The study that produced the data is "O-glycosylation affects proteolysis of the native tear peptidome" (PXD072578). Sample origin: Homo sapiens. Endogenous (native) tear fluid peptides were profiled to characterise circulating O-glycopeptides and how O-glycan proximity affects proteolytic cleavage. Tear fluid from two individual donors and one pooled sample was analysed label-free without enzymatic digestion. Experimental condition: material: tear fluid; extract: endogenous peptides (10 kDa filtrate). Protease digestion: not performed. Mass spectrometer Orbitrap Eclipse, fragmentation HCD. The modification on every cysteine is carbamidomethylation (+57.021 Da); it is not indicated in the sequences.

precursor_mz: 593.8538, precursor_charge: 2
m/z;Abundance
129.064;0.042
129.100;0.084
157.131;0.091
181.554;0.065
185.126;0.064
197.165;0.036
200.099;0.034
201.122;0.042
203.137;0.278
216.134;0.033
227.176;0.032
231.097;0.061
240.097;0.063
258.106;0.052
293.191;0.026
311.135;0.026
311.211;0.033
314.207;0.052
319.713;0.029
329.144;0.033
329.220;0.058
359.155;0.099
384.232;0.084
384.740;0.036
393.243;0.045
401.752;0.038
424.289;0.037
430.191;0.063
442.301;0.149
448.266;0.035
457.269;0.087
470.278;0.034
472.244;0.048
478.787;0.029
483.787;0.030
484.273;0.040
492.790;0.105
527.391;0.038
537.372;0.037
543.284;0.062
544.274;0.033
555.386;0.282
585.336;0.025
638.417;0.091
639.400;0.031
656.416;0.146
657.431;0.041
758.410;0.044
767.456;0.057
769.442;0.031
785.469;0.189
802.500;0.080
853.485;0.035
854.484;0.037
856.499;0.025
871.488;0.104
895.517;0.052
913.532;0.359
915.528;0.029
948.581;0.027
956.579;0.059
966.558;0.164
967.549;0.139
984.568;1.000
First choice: KSILLTEQALA
Posterior probability: 99%
Molecular formula: C53H95N13O17 | Theoretical neutral mass: 1185.6969 Da | Precursor mass error: -3.2 ppm | Intensity explained: 77% | Backbone bonds with an ion: 7 of 10 | Protein: Extracellular glycoprotein lacritin (LACRT, Q9GZZ8) | Residues: 90-100 | Taxon: Homo sapiens | Neutral mass: 1185.693 Da | Order taken from the database: K1-S2, T6-E7, L10-A11
Assigned peaks: 203.137: y2 | 216.134: b2 | 329.220: b3 | 442.301: b4 | 555.386: b5 | 785.469: b7 | 393.243: b7^2 | 913.532: b8 | 457.269: b8^2 | 984.568: b9 | 492.790: b9^2 | 185.126: y2-18 | 311.211: b3-18 | 424.289: b4-18 | 537.372: b5-18 | 638.417: b6-18 | 639.400: b6-17 | 319.713: b6-18^2 | 767.456: b7-18 | 384.232: b7-18^2 | 895.517: b8-18 | 448.266: b8-18^2 | 966.558: b9-18 | 967.549: b9-17 | 483.787: b9-18^2 | 484.273: b9-17^2 | 527.391: a5 | 956.579: a9 | 585.336: precursor-17^2 | 201.122: int SI | 227.176: int IL | 231.097: int TE | 240.097: int EQ-18 | 258.106: int EQ | 311.135: int EQA-18 | 314.207: int SIL | 329.144: int EQA | 359.155: int TEQ | 430.191: int TEQA